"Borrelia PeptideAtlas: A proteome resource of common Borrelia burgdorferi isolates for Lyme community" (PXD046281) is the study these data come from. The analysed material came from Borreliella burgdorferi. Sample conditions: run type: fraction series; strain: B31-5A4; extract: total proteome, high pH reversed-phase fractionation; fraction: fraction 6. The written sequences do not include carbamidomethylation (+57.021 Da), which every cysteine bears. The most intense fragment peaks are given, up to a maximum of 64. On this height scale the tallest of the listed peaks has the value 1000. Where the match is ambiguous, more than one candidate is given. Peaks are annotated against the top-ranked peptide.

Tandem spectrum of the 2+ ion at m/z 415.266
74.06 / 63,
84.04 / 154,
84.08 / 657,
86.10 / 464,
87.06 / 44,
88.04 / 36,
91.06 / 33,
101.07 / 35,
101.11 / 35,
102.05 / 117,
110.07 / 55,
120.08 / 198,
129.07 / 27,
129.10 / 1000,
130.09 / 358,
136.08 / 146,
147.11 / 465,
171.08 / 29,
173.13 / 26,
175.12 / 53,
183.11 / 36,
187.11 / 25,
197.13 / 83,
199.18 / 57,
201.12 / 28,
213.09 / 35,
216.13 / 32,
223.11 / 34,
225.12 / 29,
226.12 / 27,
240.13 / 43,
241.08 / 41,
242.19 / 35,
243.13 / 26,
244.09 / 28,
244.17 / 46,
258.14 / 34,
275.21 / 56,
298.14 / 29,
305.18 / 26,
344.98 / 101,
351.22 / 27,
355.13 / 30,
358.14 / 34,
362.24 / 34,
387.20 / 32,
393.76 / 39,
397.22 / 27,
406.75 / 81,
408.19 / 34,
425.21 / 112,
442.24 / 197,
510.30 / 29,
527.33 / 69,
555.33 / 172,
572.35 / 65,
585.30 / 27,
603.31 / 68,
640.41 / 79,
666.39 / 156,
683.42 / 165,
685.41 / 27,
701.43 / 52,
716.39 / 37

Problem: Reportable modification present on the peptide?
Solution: Yes. What should be reported: deamidation on N1.

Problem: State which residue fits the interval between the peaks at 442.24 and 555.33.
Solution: A difference of 113.09 is observed; it matches leucine or isoleucine (L/I), residue mass 113.08.

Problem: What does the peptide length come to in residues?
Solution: Peptide length = 7 residues.

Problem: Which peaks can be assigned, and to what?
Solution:
| m/z | ion |
|---|---|
| 147.11 | y1 |
| 275.21 | y2 |
| 442.24 | b4 |
| 555.33 | b5 |
| 683.42 | b6 |
| 129.10 | y1-H2O |
| 130.09 | y1-NH3 |
| 425.21 | b4-NH3 |
| 666.39 | b6-NH3 |
| 88.04 | a1 |
| 201.12 | a2 |
| 258.14 | a3 |
| 527.33 | a5 |
| 406.75 | prec-NH3^2 |
| 84.08 | immonium K-NH3 |
| 86.10 | immonium L/I |
| 101.11 | immonium K |

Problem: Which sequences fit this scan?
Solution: N[+0.9840]LGRIKK
Certainty: 98%

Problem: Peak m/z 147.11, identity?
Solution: m/z: 147.11 | Ion: y1 | Description: the last residue (K), charge 1+

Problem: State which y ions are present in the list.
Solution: y1 and y2.

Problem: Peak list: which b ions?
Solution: b4, b5 and b6.